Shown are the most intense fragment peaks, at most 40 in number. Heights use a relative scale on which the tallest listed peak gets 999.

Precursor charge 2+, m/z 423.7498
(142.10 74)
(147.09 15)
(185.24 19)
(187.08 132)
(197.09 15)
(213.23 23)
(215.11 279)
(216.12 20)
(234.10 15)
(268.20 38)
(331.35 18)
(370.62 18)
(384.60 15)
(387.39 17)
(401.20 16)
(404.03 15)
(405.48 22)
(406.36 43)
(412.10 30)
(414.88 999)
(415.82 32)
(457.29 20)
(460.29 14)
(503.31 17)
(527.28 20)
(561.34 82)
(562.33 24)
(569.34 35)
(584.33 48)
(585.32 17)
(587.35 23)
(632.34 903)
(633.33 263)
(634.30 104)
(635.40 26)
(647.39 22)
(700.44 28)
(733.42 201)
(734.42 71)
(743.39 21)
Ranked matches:
1. ITATEALK (0.99)
PTMs: none
Monoisotopic mass: 845.4858 Da
Matched intensity: 82%
Cleavages seen: 5 of 7
Residues the ladder does not order: T4-A6
Peaks accounted for:
(142.10 74) "?"
(147.09 15) "y1"
(185.24 19) "?"
(187.08 132) "a2"
(197.09 15) "?"
(213.23 23) "?"
(215.11 279) "b2"
(216.12 20) "?"
(234.10 15) "?"
(268.20 38) "b3-H2O"
(331.35 18) "?"
(370.62 18) "?"
(384.60 15) "?"
(387.39 17) "?"
(401.20 16) "?"
(404.03 15) "?"
(405.48 22) "?"
(406.36 43) "?"
(412.10 30) "?"
(414.88 999) "precursor-H2O++"
(415.82 32) "?"
(457.29 20) "?"
(460.29 14) "?"
(503.31 17) "?"
(527.28 20) "?"
(561.34 82) "y5"
(562.33 24) "y5 13C"
(569.34 35) "b6-H2O"
(584.33 48) "?"
(585.32 17) "?"
(587.35 23) "b6"
(632.34 903) "y6"
(633.33 263) "y6 13C"
(634.30 104) "?"
(635.40 26) "?"
(647.39 22) "?"
(700.44 28) "b7"
(733.42 201) "y7"
(734.42 71) "y7 13C"
(743.39 21) "?"

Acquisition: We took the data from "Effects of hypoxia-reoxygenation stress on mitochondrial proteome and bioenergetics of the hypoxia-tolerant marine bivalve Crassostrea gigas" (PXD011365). Source organism: Magallana gigas. Protein digestion was performed with trypsin. Fragment m/z values are accurate only to about 0.5.